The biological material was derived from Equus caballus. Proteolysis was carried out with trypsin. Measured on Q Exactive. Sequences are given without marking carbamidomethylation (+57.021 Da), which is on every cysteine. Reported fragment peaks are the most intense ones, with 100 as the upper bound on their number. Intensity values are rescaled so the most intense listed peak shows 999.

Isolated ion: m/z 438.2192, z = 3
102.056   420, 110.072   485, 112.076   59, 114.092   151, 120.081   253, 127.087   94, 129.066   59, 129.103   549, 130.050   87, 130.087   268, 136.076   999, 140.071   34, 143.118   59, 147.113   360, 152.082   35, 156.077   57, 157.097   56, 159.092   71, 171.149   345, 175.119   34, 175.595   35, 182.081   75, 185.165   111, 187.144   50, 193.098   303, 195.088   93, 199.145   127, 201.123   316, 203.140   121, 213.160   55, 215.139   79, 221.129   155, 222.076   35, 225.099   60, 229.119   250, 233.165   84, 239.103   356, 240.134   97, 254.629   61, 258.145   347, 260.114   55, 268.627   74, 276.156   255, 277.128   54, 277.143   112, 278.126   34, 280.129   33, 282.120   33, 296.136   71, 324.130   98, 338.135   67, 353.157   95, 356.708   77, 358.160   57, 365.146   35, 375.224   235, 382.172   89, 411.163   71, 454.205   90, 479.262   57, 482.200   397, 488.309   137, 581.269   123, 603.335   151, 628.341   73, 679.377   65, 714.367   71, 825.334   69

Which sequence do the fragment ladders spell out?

The precursor at m/z 438.2192, charge 3+, has a neutral mass of 1311.636 Da.

y ladder (C-terminus first), start = water + proton (19.018):
y1 147.113: +128.095 = K
y2 276.156: +129.043 = E
y3 375.224: +99.068 = V
y4 488.309: +113.085 = L/I
y5 603.335: +115.026 = D
Subtracting the last y ion from MH+: 709.31 = an unassigned stretch

b series | from N-terminus | start H+ (1.007):
b? 296.136: +295.129 = an unassigned stretch
b? 353.157: +57.021 = G
b? 482.200: +129.043 = E
b? 581.269: +99.069 = V
b? 825.334: +244.065 = a gap that could be D + E

Given the precursor mass, the b ion at 581.269 and the y ion at 603.335 break bonds that are 129.05 apart: E

Sequence with mass gaps: (295.129 Da)GEVEDLVEK. Leu and Ile weigh the same, so both are written L.

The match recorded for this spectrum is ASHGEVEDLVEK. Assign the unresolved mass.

295.129 = ASH (calculated 295.128)
Calculated mass 1311.631 Da; observed 1311.636 Da.

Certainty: almost certain, 99%
Labelled peaks: 102.056 = imm. E, 110.072 = imm. H, 129.103 = y1-H2O, 130.087 = y1-NH3, 147.113 = y1, 258.145 = y2-H2O, 276.156 = y2, 278.126 = b3-H2O, 282.120 = internal SHG, 296.136 = b3, 324.130 = internal HGE, 353.157 = b4, 358.160 = internal EVE, 375.224 = y3, 411.163 = internal SHGE, 454.205 = a5, 482.200 = b5, 488.309 = y4, 581.269 = b6, 603.335 = y5, 714.367 = y6-H2O, 825.334 = b8